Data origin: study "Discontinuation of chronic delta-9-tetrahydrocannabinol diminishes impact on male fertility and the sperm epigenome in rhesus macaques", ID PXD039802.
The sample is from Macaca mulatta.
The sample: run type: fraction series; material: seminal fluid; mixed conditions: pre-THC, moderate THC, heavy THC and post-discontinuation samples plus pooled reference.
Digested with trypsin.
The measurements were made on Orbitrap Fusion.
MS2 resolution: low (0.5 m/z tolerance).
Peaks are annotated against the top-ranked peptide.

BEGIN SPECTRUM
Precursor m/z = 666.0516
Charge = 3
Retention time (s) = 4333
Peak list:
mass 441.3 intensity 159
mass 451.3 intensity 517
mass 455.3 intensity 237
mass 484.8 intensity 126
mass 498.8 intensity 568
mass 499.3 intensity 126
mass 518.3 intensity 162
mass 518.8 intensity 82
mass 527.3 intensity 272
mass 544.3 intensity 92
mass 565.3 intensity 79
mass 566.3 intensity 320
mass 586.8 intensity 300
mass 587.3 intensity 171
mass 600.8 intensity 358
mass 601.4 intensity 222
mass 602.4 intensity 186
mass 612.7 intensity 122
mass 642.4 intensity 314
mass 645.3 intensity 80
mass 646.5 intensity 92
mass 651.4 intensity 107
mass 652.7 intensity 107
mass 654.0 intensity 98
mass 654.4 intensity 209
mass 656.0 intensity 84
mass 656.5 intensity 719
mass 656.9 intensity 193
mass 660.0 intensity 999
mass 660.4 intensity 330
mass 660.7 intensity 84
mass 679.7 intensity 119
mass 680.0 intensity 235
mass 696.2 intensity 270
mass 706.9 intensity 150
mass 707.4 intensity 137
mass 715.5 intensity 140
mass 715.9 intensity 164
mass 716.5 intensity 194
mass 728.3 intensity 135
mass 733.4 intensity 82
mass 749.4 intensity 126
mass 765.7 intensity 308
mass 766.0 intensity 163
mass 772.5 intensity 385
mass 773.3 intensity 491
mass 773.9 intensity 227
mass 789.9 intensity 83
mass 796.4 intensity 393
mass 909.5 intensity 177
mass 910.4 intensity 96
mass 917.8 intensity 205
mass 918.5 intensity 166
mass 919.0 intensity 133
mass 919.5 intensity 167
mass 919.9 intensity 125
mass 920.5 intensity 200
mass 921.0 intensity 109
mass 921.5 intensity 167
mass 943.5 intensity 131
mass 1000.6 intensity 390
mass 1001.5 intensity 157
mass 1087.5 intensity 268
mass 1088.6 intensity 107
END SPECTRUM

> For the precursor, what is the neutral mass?
It comes to 1995.133 Da, via (m/z − 1.00728) × 3.

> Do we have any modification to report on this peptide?
Affirmative: a TMTpro tag on the N-terminus and a TMTpro tag on K13.

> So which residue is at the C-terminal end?
K, that is, lysine.

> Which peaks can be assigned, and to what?
y1 +K(+304.21): 451.3
y2 +D: 566.3
y4 +ET: 796.4
y5 +F: 943.5
y6 +G: 1000.6
y7 +S: 1087.5
y7++: 544.3
y11++: 733.4
y12++ +I: 789.9
b4: 715.5
b5 +G: 772.5
b6 +H: 909.5
b6++: 455.3
b7++ +S: 498.8
b9++ +GF: 600.8
b11++ +ET: 715.9
b12++ +D: 773.3
b10-H2O++: 656.5
b8++ or y12+++: 527.3
precursor-H2O+++: 660.0
b6 isotope: 910.4
y6 isotope: 1001.5
y7 isotope: 1088.6

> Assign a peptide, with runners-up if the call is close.
(+304.21)-IIALGHSGFETDK(+304.21)
Match confidence: 0.99
Runners-up: none close

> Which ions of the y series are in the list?
y1, y2, y4, y5, y6, y7, y11 and y12.

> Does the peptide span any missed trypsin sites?
Missed sites: 0.

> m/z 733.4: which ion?
m/z 733.4 is identified as y11++, representing the last 11 residues (ALGHSGFETDK), charge 2+.